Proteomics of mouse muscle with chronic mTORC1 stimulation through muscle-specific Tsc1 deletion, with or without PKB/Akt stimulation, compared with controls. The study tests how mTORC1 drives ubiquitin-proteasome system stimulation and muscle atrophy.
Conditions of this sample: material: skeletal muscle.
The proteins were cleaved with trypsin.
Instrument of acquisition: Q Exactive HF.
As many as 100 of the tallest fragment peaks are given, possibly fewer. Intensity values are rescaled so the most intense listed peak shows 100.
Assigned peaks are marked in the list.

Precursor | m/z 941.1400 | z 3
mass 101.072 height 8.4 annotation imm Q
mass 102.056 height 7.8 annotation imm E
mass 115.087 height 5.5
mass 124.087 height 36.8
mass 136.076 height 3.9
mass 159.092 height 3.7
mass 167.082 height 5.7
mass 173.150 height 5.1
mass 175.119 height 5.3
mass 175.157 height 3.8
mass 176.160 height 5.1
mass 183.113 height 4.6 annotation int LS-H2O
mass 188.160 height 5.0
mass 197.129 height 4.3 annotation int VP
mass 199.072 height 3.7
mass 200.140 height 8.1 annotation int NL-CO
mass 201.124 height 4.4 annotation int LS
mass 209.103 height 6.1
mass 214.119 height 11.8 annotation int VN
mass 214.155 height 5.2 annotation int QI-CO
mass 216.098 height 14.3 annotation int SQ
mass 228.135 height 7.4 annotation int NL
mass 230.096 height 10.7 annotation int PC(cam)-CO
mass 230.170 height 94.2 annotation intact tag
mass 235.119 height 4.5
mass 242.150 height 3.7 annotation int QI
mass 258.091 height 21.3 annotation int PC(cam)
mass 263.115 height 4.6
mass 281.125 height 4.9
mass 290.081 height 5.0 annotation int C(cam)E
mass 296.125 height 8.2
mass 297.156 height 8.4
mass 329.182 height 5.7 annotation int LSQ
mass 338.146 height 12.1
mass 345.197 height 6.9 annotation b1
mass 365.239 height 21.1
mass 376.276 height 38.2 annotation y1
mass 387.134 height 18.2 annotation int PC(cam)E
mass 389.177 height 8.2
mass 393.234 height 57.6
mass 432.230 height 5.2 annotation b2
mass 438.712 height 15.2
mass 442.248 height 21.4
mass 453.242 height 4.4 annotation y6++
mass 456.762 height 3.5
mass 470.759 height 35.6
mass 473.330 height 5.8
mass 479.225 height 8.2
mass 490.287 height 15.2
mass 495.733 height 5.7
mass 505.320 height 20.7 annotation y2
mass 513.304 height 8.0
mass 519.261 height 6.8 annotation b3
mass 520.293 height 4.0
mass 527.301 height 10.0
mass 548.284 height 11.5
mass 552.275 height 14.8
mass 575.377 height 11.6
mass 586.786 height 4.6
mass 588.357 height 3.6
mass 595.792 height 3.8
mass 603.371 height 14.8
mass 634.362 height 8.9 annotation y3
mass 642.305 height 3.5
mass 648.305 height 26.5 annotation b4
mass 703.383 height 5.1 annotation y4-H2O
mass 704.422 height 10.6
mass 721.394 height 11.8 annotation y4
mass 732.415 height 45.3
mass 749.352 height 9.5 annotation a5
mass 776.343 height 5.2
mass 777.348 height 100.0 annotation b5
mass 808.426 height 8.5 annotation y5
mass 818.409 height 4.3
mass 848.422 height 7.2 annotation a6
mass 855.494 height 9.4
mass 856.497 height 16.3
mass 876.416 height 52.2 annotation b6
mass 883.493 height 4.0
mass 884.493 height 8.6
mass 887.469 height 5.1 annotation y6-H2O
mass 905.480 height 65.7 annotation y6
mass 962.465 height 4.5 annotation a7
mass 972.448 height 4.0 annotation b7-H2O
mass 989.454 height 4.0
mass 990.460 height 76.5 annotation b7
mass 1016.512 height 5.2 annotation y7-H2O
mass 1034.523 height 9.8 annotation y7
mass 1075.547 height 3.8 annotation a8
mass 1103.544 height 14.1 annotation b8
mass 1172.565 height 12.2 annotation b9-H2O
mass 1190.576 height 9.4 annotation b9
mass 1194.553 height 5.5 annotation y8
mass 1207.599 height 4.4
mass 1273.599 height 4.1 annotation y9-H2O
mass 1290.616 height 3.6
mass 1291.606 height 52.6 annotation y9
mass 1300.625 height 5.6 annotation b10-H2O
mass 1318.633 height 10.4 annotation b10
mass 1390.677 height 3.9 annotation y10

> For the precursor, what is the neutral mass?
2820.398 Da, where the mass equals 3 times (m/z − 1.00728).

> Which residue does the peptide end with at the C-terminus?
The residue is lysine (K).

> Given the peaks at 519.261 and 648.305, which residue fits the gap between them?
Difference 129.044, in line with glutamate (E) (residue mass 129.043).

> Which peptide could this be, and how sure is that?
{"(tmt)-DSSEEVNLSQIVPC(cam)EPSSEEK(tmt)": "99%"}

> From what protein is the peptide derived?
Spartin (Spart, Q8R1X6), residues 396 to 416.

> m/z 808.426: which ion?
The peak at m/z 808.426 comes from y5, that is, the last 5 residues (SSEEK), charge 1+.

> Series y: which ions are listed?
y1, y2, y3, y4, y5, y6, y7, y8, y9 and y10.

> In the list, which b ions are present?
b1, b2, b3, b4, b5, b6, b7, b8, b9 and b10.